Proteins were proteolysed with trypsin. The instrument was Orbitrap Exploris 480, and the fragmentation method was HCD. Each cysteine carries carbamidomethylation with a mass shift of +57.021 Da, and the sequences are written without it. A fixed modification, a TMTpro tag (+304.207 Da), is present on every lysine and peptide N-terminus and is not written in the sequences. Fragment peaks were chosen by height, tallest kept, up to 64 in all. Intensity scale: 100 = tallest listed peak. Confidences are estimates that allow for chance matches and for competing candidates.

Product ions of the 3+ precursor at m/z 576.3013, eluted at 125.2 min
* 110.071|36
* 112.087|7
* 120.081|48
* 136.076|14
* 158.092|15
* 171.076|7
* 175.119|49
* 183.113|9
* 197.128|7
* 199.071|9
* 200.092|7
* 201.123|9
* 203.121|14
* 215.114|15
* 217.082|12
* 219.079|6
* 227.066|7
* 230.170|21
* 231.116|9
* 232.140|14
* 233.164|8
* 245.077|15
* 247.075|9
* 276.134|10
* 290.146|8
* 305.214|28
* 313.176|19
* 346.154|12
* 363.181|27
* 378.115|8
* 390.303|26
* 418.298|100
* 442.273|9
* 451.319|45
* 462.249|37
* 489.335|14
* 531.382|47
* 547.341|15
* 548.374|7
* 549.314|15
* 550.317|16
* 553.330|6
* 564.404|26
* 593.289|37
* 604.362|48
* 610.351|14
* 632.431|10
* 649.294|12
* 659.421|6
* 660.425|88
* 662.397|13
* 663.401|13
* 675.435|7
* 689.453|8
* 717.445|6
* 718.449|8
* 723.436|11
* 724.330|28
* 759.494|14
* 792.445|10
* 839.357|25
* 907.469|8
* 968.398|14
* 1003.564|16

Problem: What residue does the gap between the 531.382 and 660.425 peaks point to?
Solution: For a gap of 129.043, the match is glutamate (E), with residue mass 129.043.

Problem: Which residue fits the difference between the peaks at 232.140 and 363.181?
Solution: Taking the difference yields 131.041, in agreement with methionine (M), residue mass 131.040.

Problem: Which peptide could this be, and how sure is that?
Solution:
- LIEVEDMMVMGR [confident, 99%]

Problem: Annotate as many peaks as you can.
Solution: 112.087 [R-NH3 immonium]; 158.092 [y1-NH3]; 175.119 [y1]; 203.121 [int. MV-CO]; 215.114 [y2-NH3]; 217.082 [int. ED-CO]; 219.079 [int. DM-CO]; 227.066 [int. ED-H2O]; 231.116 [int. MV]; 232.140 [y2]; 245.077 [int. ED]; 247.075 [int. DM]; 305.214 [cleaved tag]; 346.154 [y3-NH3]; 363.181 [y3]; 378.115 [int. DMM]; 390.303 [a1]; 418.298 [b1]; 462.249 [y4]; 531.382 [b2]; 593.289 [y5]; 632.431 [a3]; 660.425 [b3]; 724.330 [y6]; 759.494 [b4]; 839.357 [y7]; 968.398 [y8]; 1003.564 [b6]
Another precursor seems to contribute: LEGLTDEINFLR, 3+, precursor 575.32. Ions: 547.341 [b2]; 549.314 [y4]; 604.362 [b3]; 662.397 [y5]; 717.445 [b4]